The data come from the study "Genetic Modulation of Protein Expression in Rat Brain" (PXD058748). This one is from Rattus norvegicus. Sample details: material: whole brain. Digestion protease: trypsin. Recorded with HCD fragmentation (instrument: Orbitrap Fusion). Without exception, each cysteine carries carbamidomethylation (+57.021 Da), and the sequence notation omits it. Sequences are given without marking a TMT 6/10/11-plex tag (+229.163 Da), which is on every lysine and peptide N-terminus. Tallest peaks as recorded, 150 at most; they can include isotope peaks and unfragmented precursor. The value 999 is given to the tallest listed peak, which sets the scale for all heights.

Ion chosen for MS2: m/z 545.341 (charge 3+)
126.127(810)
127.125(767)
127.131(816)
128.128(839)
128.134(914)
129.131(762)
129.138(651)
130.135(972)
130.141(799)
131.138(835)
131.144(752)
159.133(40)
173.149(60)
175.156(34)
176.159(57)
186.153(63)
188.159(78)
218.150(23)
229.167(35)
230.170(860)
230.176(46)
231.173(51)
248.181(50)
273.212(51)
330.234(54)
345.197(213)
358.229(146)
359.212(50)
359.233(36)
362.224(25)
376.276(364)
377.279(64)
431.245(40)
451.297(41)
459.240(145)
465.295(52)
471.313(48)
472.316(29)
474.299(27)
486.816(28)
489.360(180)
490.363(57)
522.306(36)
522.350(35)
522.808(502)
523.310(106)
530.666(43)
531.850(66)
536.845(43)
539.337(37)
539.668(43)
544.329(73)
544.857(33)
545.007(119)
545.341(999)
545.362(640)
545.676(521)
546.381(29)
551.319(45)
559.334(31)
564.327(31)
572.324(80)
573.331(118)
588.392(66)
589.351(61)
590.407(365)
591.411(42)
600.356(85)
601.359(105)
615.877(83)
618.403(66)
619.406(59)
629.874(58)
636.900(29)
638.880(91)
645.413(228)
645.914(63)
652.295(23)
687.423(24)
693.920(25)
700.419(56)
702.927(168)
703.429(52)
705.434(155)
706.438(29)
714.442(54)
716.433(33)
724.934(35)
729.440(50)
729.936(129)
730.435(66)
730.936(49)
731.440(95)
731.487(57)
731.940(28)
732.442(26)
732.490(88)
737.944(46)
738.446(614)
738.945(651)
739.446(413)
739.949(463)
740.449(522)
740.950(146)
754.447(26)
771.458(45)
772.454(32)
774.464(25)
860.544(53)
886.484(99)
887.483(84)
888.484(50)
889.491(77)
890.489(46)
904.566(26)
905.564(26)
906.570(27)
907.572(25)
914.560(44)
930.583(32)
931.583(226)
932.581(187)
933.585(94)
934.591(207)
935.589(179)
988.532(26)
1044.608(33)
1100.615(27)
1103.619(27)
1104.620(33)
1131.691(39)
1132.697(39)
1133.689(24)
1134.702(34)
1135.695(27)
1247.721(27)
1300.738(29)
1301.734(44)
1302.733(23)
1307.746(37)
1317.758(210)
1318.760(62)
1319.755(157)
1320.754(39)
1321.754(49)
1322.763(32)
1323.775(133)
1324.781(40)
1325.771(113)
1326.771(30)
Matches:
1. DNLKDTLK (prob. 0.99)
PTMs: only the fixed ones; Molecular formula: C64[13C]12H131N14[15N]3O21; Calculated mass: 1633.0019 Da; Share of listed intensity explained: 61%; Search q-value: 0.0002; Taxon: Rattus norvegicus; Order taken from the database: none
Ions assigned:
- 545.341: parent+++
- 130.135: reporter
- 128.134: reporter
- 230.170: tag ion
- 128.128: reporter
- 131.138: reporter
- 127.131: reporter
- 126.127: reporter
- 130.141: reporter
- 127.125: reporter
- 129.131: reporter
- 131.144: reporter
- 129.138: reporter
- 545.676: parent+++ 13C
- 522.808: b5++
- 590.407: y3
- 376.276: y1
- 645.413: y7++
- 345.197: b1
- 489.360: y2
- 705.434: y4
- 459.240: b2
- 573.331: b6++
- 523.310: b5++ 13C
- 572.324: b3
- 531.850: y5++
- 588.392: y6++
- 377.279: y1 13C
- 645.914: y7++ 13C
- 629.874: b7++
- 490.363: y2 13C
- 700.419: NLKD internal
- 465.295: b4++
- 231.173: tag ion 13C
- 539.668: parent-NH3+++
- 591.411: y3 13C
- 431.245: a2
- 539.337: parent-H2O+++
- 1044.608: b5
- 564.327: b6-H2O++
- 636.900: y7-NH3++
- 706.438: y4 13C
- 687.423: y4-H2O